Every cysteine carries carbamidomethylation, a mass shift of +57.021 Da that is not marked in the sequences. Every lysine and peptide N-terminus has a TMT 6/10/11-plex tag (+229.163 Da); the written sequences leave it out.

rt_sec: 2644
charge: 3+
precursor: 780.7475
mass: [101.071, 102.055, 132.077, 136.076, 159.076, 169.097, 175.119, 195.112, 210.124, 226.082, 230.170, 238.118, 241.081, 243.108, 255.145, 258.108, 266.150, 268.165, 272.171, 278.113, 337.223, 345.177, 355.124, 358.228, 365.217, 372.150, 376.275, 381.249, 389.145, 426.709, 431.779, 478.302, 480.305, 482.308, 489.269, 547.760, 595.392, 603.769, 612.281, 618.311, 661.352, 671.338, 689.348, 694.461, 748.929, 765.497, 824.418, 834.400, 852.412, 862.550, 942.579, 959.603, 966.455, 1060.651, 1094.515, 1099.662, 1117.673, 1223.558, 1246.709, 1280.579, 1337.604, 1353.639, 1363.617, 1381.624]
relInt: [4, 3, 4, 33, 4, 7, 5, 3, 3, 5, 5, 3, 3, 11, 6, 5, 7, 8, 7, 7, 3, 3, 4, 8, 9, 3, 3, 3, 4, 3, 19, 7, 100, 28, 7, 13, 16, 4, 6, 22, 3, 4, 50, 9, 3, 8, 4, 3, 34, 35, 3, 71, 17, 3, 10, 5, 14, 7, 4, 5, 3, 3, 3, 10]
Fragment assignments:
imm Q 101.071
imm E 102.055
imm Y 136.076
int GT 159.076
int PA 169.097
y1 175.119
int PP 195.112
cleaved tag 230.170
int NQ 243.108
y2-NH3 255.145
int QE 258.108
int PPA 266.150
int PAV 268.165
y2 272.171
int YN 278.113
b1 358.228
int PPAV 365.217
int NQE 372.150
int PAVL 381.249
y8++ 431.779
int PPAVL 478.302
y9++ 480.305
y4 482.308
b2 489.269
y5 595.392
b3 618.311
a4 661.352
b4-H2O 671.338
b4 689.348
y6 694.461
y7 765.497
a5 824.418
b5-H2O 834.400
b5 852.412
y8 862.550
y9-NH3 942.579
y9 959.603
b6 966.455
y10 1060.651
b7 1094.515
y11-H2O 1099.662
y11 1117.673
b8 1223.558
y12 1246.709
b9 1280.579
b10-H2O 1363.617
b10 1381.624
Suggested sequence: QMEAYNQEGTPPAVLPLPR [99%]
Chemical formula: C101[13C]4H167N26[15N]O31S | Monoisotopic mass: 2339.2147 Da | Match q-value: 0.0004 | Residues whose order the peaks leave open: P16-L17

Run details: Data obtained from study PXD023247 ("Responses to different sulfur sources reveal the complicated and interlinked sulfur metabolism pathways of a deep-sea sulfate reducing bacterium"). Source organism: Oceanidesulfovibrio marinus. Sample conditions: run type: fraction series; strain: CS1; material: cells. Protease: trypsin. Note that the data were acquired on Q Exactive Plus with HCD fragmentation.